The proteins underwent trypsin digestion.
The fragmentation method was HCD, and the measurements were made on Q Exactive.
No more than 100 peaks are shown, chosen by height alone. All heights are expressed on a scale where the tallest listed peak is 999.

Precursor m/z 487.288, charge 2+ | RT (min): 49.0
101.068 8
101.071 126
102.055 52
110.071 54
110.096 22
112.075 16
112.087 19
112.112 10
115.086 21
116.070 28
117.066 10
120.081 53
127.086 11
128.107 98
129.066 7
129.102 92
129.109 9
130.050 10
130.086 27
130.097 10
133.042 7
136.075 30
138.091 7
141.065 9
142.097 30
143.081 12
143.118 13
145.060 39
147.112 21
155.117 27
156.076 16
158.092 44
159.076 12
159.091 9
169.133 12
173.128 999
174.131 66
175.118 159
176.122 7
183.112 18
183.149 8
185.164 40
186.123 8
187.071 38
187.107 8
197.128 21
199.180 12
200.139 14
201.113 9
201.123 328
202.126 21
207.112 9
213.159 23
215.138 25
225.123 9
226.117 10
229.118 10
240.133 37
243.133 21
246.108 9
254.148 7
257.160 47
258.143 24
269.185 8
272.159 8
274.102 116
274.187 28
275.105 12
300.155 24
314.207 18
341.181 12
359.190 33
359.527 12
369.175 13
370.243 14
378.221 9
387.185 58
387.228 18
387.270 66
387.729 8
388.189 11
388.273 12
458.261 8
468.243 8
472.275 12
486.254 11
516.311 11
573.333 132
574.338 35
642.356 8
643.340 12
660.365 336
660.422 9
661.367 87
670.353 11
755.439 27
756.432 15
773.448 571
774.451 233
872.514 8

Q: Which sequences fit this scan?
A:
#1 TVISAAGNLK, 98%

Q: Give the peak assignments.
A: int(AG-CO) 101.071 | int(AA-CO) 115.086 | int(AG) 129.066 | y1-H2O+ 129.102 | y1-NH3+ 130.086 | int(SA-H2O) 141.065 | int(AA) 143.081 | y1+ 147.112 | int(SA) 159.076 | a2+ 173.128 | a2+ isotope 174.131 | b2-H2O+ 183.112 | int(VI-CO) 185.164 | b2+ 201.123 | b2+ isotope 202.126 | int(VI) 213.159 | int(ISA-H2O) 254.148 | int(ISA) 272.159 | b3+ 314.207 | y8-H2O++ 378.221 | y8++ 387.228 | y8++ isotope 387.729 | b5+ 472.275 | y6+ 573.333 | y6+ isotope 574.338 | y7-H2O+ 642.356 | y7-NH3+ 643.340 | y7+ 660.365 | y7+ isotope 661.367 | y8-H2O+ 755.439 | y8+ 773.448 | y8+ isotope 774.451 | y9+ 872.514